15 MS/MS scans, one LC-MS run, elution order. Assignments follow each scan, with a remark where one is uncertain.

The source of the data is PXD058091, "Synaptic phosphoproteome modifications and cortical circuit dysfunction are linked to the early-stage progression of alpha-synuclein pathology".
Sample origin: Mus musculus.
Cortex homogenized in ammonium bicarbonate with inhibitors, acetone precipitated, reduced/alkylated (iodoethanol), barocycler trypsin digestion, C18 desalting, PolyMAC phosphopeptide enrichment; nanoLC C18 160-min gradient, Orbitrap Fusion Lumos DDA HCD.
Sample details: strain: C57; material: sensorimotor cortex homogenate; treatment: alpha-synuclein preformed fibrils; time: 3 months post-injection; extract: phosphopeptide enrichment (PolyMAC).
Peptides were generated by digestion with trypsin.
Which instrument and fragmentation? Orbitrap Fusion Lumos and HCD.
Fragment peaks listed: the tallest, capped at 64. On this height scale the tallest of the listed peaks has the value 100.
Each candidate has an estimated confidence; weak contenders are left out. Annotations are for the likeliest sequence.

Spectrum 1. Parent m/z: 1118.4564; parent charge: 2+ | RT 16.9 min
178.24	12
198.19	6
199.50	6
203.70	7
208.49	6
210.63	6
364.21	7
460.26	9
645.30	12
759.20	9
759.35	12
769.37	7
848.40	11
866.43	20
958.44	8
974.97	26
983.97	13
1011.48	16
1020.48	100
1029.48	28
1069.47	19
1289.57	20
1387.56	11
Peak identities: y3 at 460.26; y11-H3PO4^2 at 645.30; y6 at 769.37; y7-H2O at 848.40; y7 at 866.43; precursor-H3PO4^2 at 1069.47; y11-H3PO4 at 1289.57; y11 at 1387.56
Proposed peptide: VAAAAGSGPS[Phospho]PPC[Carbamidomethyl]S[Phospho]PGHDRER
How sure: toss-up
Measured neutral mass: 2234.898 Da

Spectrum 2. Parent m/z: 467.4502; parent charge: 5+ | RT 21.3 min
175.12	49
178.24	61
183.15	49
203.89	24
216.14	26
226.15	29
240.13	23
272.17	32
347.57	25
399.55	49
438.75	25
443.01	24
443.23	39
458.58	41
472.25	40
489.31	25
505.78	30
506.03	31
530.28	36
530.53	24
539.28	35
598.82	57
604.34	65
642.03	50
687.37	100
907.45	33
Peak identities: y1 at 175.12; b2 at 216.14; y13^3 at 458.58; y4 at 489.31; y5 at 604.34; y13^2 at 687.37; y8 at 907.45
Proposed peptide: SKPLAAS[Phospho]PKPGALKESSDKVSR
How sure: very likely
Not ruled out: S[Phospho]KPLAASPKPGALKESSDKVSR [long shot]
Localization is not certain.
From protein: Microtubule-associated protein 1B (Map1b, P14873)
Location: 2261-2282
Measured neutral mass: 2332.215 Da

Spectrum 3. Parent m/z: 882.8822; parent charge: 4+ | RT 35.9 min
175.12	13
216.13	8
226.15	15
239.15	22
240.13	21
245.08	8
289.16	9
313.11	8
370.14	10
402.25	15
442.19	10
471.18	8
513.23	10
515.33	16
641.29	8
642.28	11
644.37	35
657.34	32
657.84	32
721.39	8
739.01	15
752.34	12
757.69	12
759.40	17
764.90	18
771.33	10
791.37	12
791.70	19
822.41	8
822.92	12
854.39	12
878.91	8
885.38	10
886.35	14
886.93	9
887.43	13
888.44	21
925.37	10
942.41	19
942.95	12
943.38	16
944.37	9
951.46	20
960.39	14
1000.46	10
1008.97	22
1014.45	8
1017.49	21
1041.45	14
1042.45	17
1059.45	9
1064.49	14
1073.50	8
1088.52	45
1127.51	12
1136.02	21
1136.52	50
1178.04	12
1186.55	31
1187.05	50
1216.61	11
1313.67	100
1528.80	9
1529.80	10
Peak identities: y1 at 175.12; internal KS at 216.13; internal KP at 226.15; b2-H2O at 239.15; b2-NH3 at 240.13; internal ED at 245.08; y2 at 289.16; y3 at 402.25; b4-NH3 at 442.19; b5-NH3 at 513.23; y4 at 515.33; b6-H2O at 641.29; b6-NH3 at 642.28; y5 at 644.37; y11^2 at 657.34; y11^2 13C at 657.84; y12^2 at 721.39; y6 at 759.40; y13^2 at 764.90; y19^3 at 771.33; y14^2 at 822.41; y14^2 13C at 822.92; b8-NH3 at 886.35; y15^2 at 886.93; y15^2 13C at 887.43; y7 at 888.44; y16-NH3^2 at 942.95; y16^2 at 951.46; b9 at 960.39; y8-NH3 at 1000.46; y17^2 at 1008.97; y8 at 1017.49; b10-H2O at 1041.45; b10-NH3 at 1042.45; b10 at 1059.45; y18-NH3^2 at 1064.49; y9 at 1088.52; y20-H3PO4^2 at 1136.02; y20-H3PO4^2 13C at 1136.52; y21-H3PO4^2 at 1186.55; y21-H3PO4^2 13C at 1187.05; y10 at 1216.61; y11 at 1313.67; y13 at 1528.80; y13 13C at 1529.80
Proposed peptide: QKSDAEEDGVTGS[Phospho]QDEEDSKPKAEEDEILNR
How sure: very likely
From protein: Calnexin (Canx, P35564)
Location: 551-581
Measured neutral mass: 3527.500 Da

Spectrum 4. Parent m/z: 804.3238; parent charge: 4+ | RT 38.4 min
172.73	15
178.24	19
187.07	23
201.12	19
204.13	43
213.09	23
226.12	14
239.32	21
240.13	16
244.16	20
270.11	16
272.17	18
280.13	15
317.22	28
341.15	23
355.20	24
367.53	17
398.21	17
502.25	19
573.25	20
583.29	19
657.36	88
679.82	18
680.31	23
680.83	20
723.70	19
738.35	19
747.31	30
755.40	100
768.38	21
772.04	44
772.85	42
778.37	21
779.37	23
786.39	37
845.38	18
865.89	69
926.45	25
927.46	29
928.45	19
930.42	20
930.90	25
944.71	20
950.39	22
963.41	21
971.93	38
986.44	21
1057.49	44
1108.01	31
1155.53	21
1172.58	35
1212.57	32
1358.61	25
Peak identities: y2 at 204.13; y3 at 317.22; y6 at 657.36; y12^2 at 679.82; y14^2 at 772.85; y16^2 at 865.89; y17^2 at 930.42; y18-H3PO4^2 at 971.93; y10 at 1172.58
Proposed peptide: GGQDDDDAETGLT[Phospho]EGEGEGEEEKEPENLGK
How sure: likely
Not ruled out: GGQDDDDAET[Phospho]GLTEGEGEGEEEKEPENLGK [long shot]
Localization is not certain.
Measured neutral mass: 3213.266 Da

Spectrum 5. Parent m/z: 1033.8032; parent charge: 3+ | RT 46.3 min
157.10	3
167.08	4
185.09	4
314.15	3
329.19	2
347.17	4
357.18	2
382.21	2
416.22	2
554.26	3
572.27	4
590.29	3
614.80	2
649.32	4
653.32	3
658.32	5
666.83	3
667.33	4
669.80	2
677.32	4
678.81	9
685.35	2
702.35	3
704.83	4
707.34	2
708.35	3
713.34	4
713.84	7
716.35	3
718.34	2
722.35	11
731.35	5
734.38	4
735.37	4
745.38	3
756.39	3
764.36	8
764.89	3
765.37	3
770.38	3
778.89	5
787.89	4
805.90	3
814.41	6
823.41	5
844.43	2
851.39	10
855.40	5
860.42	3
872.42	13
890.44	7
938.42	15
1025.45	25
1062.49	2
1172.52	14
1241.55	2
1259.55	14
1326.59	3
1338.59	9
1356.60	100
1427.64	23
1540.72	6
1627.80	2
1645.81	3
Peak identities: internal SP-CO at 157.10; internal SP-H2O at 167.08; internal SP at 185.09; internal PTAS at 357.18; b4-H3PO4 at 382.21; y4 at 416.22; internal PTASSQ at 572.27; y6 at 590.29; y14-H2O^2 at 669.80; y7 at 677.32; y14^2 at 678.81; b14-H3PO4^2 at 731.35; internal PKEELH at 734.38; y8 at 764.36; b15-H3PO4^2 at 787.89; b16-H3PO4^2 at 823.41; y9 at 851.39; b8-H3PO4 at 890.44; y10 at 938.42; y11 at 1025.45; y12 at 1172.52; y13-H2O at 1241.55; y13 at 1259.55; y14-H2O at 1338.59; y14 at 1356.60; y15 at 1427.64; y16 at 1540.72; b16-H3PO4 at 1645.81
Proposed peptide: S[Phospho]SPKEELHPTASSQLAPSFSSSSSSSSGPR
How sure: toss-up
Not ruled out: SS[Phospho]PKEELHPTASSQLAPSFSSSSSSSSGPR [toss-up]
Localization is not certain.
From protein: Signal-induced proliferation-associated 1-like protein 1 (Sipa1l1, Q8C0T5)
Location: 1421-1450
Measured neutral mass: 3098.388 Da

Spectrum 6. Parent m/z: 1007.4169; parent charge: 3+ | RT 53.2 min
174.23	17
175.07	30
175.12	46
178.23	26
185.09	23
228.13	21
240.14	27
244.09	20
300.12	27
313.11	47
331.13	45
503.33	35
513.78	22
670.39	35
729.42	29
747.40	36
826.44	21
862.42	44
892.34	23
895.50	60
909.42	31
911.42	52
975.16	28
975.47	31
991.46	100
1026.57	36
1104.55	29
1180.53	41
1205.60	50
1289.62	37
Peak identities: b2 at 175.07; y1 at 175.12; internal VQ at 228.13; b3-H2O at 244.09; b4-H2O at 331.13; y4 at 503.33; y6 at 747.40; y7 at 862.42; y8 at 991.46; y9 at 1104.55; y10 at 1205.60; y11-NH3 at 1289.62
Proposed peptide: SSSSVQLMES[Phospho]S[Phospho]ESTNTTIEDEDTKVR
How sure: long shot
Not ruled out: SSSSVQLMES[Phospho]SES[Phospho]TNTTIEDEDTKVR [long shot]; SSSSVQLMESS[Phospho]ES[Phospho]TNTTIEDEDTKVR [long shot]; SSS[Phospho]SVQLMES[Phospho]SESTNTTIEDEDTKVR [long shot]
Localization is not certain.
Measured neutral mass: 3019.229 Da

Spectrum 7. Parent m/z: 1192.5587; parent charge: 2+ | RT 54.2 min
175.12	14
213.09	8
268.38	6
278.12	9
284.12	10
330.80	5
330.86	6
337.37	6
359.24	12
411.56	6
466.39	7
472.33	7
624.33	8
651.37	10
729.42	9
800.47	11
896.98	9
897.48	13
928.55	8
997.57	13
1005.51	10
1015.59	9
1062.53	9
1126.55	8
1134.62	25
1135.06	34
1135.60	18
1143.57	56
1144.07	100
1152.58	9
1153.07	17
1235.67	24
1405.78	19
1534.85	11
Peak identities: y1 at 175.12; b2 at 278.12; y3 at 359.24; y4 at 472.33; y6 at 729.42; y7 at 800.47; y16-H3PO4^2 at 896.98; y16-H3PO4^2 13C at 897.48; y8 at 928.55; y9-H2O at 997.57; y9 at 1015.59; y10-H2O at 1134.62; precursor-H3PO4^2 at 1143.57; precursor-H3PO4^2 13C at 1144.07; y11-H3PO4 at 1235.67; y13-H3PO4 at 1405.78
Proposed peptide: YNTDC[Carbamidomethyl]VQGLT[Phospho]HSKAQEILAR
How sure: likely
Not ruled out: YNTDC[Carbamidomethyl]VQGLTHS[Phospho]KAQEILAR [long shot]
Localization is not certain.
From protein: Sodium/potassium-transporting ATPase subunit alpha-3 (Atp1a3, Q6PIC6)
Location: 45-64
Measured neutral mass: 2383.103 Da

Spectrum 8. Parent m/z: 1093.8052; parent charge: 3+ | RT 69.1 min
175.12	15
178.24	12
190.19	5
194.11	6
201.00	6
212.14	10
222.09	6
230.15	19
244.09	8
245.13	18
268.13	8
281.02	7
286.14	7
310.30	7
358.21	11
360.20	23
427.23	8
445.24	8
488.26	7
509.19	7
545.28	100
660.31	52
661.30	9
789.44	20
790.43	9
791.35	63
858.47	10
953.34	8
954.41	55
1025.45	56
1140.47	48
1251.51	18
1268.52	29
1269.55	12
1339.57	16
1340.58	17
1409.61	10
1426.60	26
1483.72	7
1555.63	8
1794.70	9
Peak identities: y1 at 175.12; internal TK-H2O at 212.14; internal TK at 230.15; internal QD at 244.09; internal PF at 245.13; b3-H2O at 286.14; internal PFI at 358.21; y3 at 360.20; y4 at 488.26; y5 at 545.28; y6 at 660.31; b11^2 at 661.30; b7 at 789.44; y7 at 791.35; b8-H3PO4 at 858.47; y8 at 954.41; y9 at 1025.45; y10 at 1140.47; y11-NH3 at 1251.51; y11 at 1268.52; y12 at 1339.57; y12 13C at 1340.58; y13 at 1426.60
Proposed peptide: TTTKPFIS[Phospho]IT[Phospho]AQSSTESAQDAYMDGQGQR
How sure: long shot
Not ruled out: TTTKPFIS[Phospho]ITAQS[Phospho]STESAQDAYMDGQGQR [long shot]; TTTKPFIS[Phospho]ITAQSS[Phospho]TESAQDAYMDGQGQR [long shot]; TTTKPFISIT[Phospho]AQS[Phospho]STESAQDAYMDGQGQR [long shot]
Localization is not certain.
Measured neutral mass: 3278.394 Da

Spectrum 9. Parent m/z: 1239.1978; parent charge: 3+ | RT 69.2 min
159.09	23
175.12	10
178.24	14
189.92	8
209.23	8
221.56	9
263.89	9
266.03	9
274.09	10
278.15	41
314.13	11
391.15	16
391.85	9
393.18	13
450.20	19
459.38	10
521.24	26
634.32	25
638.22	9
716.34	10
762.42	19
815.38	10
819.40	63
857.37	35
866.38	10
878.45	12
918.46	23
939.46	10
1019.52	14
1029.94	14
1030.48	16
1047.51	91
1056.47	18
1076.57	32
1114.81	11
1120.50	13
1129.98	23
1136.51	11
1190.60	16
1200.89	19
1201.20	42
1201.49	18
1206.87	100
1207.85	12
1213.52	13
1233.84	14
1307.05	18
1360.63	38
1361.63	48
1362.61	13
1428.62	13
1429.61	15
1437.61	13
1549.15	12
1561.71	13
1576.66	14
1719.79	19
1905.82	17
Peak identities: immonium W at 159.09; y2 at 278.15; internal PTD at 314.13; y3 at 393.18; y4 at 450.20; y5 at 521.24; y6 at 634.32; b13^2 at 716.34; y7 at 762.42; b15-H2O^2 at 815.38; b7 at 819.40; y15-H3PO4^2 at 857.37; b8 at 918.46; a9 at 1019.52; b9-NH3 at 1030.48; b9 at 1047.51; b20-H3PO4^2 at 1120.50; b12 at 1360.63; b12 13C at 1361.63; b25-H3PO4^2 at 1428.62; y14-H3PO4 at 1576.66
Proposed peptide: REFITGDVEPTDAESAWHS[Phospho]ENEEEDKLAGDMK
How sure: likely
Not ruled out: REFITGDVEPTDAES[Phospho]AWHSENEEEDKLAGDMK [long shot]
Localization is not certain.
From protein: Nucleosome assembly protein 1-like 4 (Nap1l4, Q78ZA7)
Location: 107-138
Measured neutral mass: 3714.572 Da

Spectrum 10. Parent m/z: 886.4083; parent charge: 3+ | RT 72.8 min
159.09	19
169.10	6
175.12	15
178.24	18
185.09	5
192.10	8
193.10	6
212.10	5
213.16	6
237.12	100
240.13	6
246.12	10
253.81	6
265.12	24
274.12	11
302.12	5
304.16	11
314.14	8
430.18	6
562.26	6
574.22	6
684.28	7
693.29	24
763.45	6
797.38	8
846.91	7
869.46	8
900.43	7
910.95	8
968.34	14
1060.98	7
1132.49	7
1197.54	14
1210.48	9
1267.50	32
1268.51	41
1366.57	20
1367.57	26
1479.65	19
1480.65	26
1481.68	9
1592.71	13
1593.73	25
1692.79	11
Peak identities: immonium W at 159.09; y1 at 175.12; internal VI at 213.16; a2 at 237.12; internal SW-CO at 246.12; b2 at 265.12; internal SW at 274.12; y2 at 304.16; internal NAQ at 314.14; y5 at 693.29; y7 at 968.34; y9 at 1210.48; y10 at 1267.50; y10 13C at 1268.51; y11 at 1366.57; y11 13C at 1367.57; y12 at 1479.65; y12 13C at 1480.65
Proposed peptide: TYSWDNAQVILVGNKC[Carbamidomethyl]DMEEER
How sure: near certain
From protein: Ras-related protein Rab-3B (Rab3b, Q9CZT8)
Location: 122-143
Measured neutral mass: 2656.203 Da

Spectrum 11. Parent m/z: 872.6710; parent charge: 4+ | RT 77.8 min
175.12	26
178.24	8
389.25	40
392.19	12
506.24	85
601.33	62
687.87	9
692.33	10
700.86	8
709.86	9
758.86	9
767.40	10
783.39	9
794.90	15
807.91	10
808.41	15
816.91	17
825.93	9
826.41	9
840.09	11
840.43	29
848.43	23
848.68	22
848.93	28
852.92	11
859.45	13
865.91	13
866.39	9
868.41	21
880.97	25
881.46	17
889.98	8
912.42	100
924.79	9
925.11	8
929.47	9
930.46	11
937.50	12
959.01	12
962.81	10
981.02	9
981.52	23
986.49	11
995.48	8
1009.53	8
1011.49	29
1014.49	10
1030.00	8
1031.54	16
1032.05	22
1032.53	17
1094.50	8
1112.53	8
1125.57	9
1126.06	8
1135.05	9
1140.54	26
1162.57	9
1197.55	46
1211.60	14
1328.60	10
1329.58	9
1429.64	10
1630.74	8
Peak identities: y1 at 175.12; y3 at 389.25; b4 at 506.24; y5 at 601.33; y12-H3PO4^2 at 709.86; y12^2 at 758.86; y13-H3PO4^2 at 767.40; y20^3 at 783.39; y14-H3PO4^2 at 816.91; y14^2 at 865.91; precursor-NH3^4 at 868.41; y15-H3PO4^2 at 880.97; b8 at 912.42; y16-H3PO4^2 at 937.50; y17-H3PO4^2 at 981.02; b18^2 at 986.49; b26^3 at 995.48; b9 at 1011.49; y18-H3PO4^2 at 1031.54; y18-H3PO4^2 13C at 1032.05; a10 at 1112.53; y20-H3PO4^2 at 1125.57; b10 at 1140.54; b11 at 1197.55; b12 at 1328.60; b13 at 1429.64
Proposed peptide: [Acetyl]-SYGRPPPDVEGMTSLKVDNLTYRTS[Phospho]PDTLR
How sure: likely
Not ruled out: [Acetyl]-SYGRPPPDVEGMTSLKVDNLTYRT[Phospho]SPDTLR [long shot]; [Acetyl]-SYGRPPPDVEGMTSLKVDNLT[Phospho]YRTSPDTLR [long shot]
Localization is not certain.
From protein: Serine/arginine-rich splicing factor 2 (Srsf2, Q62093)
Location: 2-31
Measured neutral mass: 3486.655 Da

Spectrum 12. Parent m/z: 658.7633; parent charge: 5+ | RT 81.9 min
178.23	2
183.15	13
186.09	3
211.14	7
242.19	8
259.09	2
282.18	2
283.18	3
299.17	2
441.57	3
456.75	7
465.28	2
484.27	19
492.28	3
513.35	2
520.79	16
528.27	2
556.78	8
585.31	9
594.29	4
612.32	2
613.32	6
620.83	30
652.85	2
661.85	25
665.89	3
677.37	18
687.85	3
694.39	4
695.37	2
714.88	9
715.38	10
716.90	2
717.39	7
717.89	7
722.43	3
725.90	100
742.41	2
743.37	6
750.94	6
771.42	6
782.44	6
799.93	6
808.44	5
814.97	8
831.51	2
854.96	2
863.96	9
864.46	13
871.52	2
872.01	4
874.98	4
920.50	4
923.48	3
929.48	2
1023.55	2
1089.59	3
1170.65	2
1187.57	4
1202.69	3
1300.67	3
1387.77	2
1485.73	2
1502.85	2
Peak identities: internal LP-CO at 183.15; internal GQ at 186.09; internal LP at 211.14; b2 at 242.19; internal EE at 259.09; internal PLA at 282.18; internal KPG at 283.18; internal LGQ at 299.17; y13^3 at 484.27; y8^2 at 492.28; y4 at 513.35; y9^2 at 520.79; y10^2 at 585.31; y11-NH3^2 at 612.32; y11^2 at 620.83; b13-H3PO4^2 at 665.89; y12^2 at 677.37; b13^2 at 714.88; b13^2 13C at 715.38; y13-H2O^2 at 716.90; y13-NH3^2 at 717.39; y13-NH3^2 13C at 717.89; b14-H3PO4^2 at 722.43; y13^2 at 725.90; b15-H3PO4^2 at 750.94; b14^2 at 771.42; y14^2 at 782.44; b15^2 at 799.93; b16-H3PO4^2 at 814.97; b16-H2O^2 at 854.96; b16^2 at 863.96; b16^2 13C at 864.46; b17-H3PO4^2 at 871.52; b17-H3PO4^2 13C at 872.01; y16^2 at 874.98; b17^2 at 920.50; y9-NH3 at 1023.55; b11 at 1170.65
Proposed peptide: LKPGKS[Phospho]LPLGVEELGQLPLAEGPC[Carbamidomethyl]GRPLRK
How sure: very likely
From protein: Regulator of G-protein signaling 14 (Rgs14, P97492)
Location: 213-242
Measured neutral mass: 3288.780 Da

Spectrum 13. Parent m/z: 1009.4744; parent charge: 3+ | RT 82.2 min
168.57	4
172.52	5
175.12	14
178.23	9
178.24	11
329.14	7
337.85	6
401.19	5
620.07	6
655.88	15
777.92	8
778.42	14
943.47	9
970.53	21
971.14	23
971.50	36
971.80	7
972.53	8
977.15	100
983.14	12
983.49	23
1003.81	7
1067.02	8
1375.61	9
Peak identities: y1 at 175.12; b3 at 329.14; y12^2 at 655.88; y14^2 at 777.92; y17-H3PO4^2 at 943.47; y9 at 970.53; precursor-NH3^3 at 1003.81
Proposed peptide: EAQVNVRMDS[Phospho]FDEDLARPSGLLAQER
How sure: toss-up
Measured neutral mass: 3025.401 Da

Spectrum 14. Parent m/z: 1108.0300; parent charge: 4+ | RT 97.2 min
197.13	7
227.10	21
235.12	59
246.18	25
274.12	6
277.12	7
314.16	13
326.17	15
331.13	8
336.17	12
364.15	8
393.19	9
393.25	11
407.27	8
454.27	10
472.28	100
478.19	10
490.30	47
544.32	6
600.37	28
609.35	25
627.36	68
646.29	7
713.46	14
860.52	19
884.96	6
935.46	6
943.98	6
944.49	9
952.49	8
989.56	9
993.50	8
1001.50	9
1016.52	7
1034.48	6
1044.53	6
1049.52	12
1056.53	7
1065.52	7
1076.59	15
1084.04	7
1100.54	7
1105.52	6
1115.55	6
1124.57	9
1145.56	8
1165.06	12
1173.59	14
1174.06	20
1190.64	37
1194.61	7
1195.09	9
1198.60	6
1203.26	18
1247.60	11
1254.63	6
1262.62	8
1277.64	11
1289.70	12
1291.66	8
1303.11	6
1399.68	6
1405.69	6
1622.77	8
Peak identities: internal PV at 197.13; internal PE at 227.10; b2 at 235.12; y2 at 246.18; internal EF at 277.12; b3-H2O at 314.16; internal PEV at 326.17; internal DQS at 331.13; internal PPVL at 407.27; y4-H2O at 454.27; y4 at 472.28; internal NSEF at 478.19; b5 at 544.32; y5 at 600.37; b6-H3PO4 at 627.36; b11^2 at 646.29; y6 at 713.46; y7 at 860.52; b16-NH3^2 at 935.46; b16^2 at 943.98; b16^2 13C at 944.49; b17-H3PO4^2 at 952.49; y8 at 989.56; y17-H3PO4^2 at 993.50; b17^2 at 1001.50; b9 at 1034.48; b18-H2O^2 at 1056.53; b18^2 at 1065.52; y9 at 1076.59; b19-NH3^2 at 1100.54; b20-H3PO4^2 at 1124.57; b20-NH3^2 at 1165.06; y10 at 1190.64; b22-H3PO4^2 at 1262.62; y11 at 1289.70; b22-NH3^2 at 1303.11
Proposed peptide: HPPVLT[Phospho]PPDQEVIRNIDQSEFEGFS[Phospho]FVNSEFLKPEVK
How sure: near certain
From protein: Isoform Beta-II of Protein kinase C beta type (Prkcb, P68404-2)
Location: 636-672
Measured neutral mass: 4428.091 Da

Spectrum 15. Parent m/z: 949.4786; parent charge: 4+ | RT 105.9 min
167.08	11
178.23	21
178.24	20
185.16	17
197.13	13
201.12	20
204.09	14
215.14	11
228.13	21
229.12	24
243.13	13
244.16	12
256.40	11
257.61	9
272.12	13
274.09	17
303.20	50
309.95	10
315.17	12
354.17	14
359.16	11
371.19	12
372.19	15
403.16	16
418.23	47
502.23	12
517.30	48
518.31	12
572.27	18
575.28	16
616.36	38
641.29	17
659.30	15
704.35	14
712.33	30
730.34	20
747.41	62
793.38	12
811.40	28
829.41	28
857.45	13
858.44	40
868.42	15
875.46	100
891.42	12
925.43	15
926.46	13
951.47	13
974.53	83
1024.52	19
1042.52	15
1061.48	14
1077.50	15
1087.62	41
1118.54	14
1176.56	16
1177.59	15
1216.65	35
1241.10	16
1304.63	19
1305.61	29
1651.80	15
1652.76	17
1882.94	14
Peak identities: internal EV-CO at 201.12; internal EL-CO at 215.14; internal VQ at 228.13; internal EV at 229.12; internal EL at 243.13; internal GVD at 272.12; y3 at 303.20; internal TGGV at 315.17; b5-H2O at 354.17; internal VVDG at 371.19; b5 at 372.19; y4 at 418.23; y5 at 517.30; y6 at 616.36; b8-H2O at 641.29; b8 at 659.30; b9-H2O at 712.33; b9 at 730.34; y7 at 747.41; b10-H2O at 811.40; b10 at 829.41; y8-H2O at 857.45; y8-NH3 at 858.44; b11-H2O at 868.42; y8 at 875.46; b12-H2O at 925.43; y26^3 at 951.47; y9 at 974.53; b13-H2O at 1024.52; b13 at 1042.52; y10 at 1087.62; y11 at 1216.65
Proposed peptide: GTGGVDTAAVGGVFDVSNADRLGFSEVELVQMVVDGVK
How sure: very likely
From protein: Creatine kinase B-type (Ckb, Q04447)
Location: 321-358
Measured neutral mass: 3793.885 Da